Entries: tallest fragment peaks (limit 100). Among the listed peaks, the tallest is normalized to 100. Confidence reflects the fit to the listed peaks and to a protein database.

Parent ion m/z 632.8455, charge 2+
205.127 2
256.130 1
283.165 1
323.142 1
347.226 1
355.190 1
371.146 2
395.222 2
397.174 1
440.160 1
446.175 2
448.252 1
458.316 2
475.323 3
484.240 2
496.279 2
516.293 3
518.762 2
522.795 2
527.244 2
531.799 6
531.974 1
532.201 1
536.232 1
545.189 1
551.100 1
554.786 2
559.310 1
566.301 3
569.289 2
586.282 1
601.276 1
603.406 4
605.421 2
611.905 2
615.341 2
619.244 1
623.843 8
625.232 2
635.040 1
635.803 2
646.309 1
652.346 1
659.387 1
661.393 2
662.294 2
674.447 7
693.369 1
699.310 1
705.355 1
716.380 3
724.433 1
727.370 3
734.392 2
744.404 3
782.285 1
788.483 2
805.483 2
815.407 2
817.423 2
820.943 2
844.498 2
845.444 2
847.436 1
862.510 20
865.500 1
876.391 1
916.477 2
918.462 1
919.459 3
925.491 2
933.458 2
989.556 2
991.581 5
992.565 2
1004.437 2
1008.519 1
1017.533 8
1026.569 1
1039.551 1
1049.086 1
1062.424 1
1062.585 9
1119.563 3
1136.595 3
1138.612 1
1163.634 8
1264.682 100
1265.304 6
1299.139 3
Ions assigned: 1264.682 is precursor+, 862.510 is y8+, 1062.585 is y10+, 623.843 is precursor-H2O++, 1017.533 is b10+, 1163.634 is y11+, 674.447 is y6+, 531.799 is y10++, 603.406 is y5+, 475.323 is y4+, 805.483 is y7+, 522.795 is y10-H2O++, 496.279 is y9++, 844.498 is y8-H2O+, 918.462 is b9+, 256.130 is b3-H2O+, 347.226 is y3+
Leading candidate: TTAEGMAKKVTK 0.99
Calculated mass: 1263.6857 Da
Error: -7.3 ppm
Matched intensity: 58%
Bonds covered: 10 of 11
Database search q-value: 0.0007
Organism: Homo sapiens
Order not fixed by the main ion series: T11-K12

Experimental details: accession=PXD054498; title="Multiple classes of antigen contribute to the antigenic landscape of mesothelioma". Sample: Homo sapiens. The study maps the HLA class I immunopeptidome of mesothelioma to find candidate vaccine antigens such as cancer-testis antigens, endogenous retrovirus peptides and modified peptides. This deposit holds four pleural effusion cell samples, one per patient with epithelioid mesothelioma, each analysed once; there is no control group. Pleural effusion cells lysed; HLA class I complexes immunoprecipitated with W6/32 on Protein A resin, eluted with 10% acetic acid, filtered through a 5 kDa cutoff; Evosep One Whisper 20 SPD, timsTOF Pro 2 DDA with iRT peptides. The sample: material: pleural effusion cells; clinical group: epithelioid malignant pleural mesothelioma; extract: HLA class I peptides (W6/32 immunoprecipitation). The experiment did not involve protease digestion of the sample. The instrument was Bruker Daltonics timsTOF series.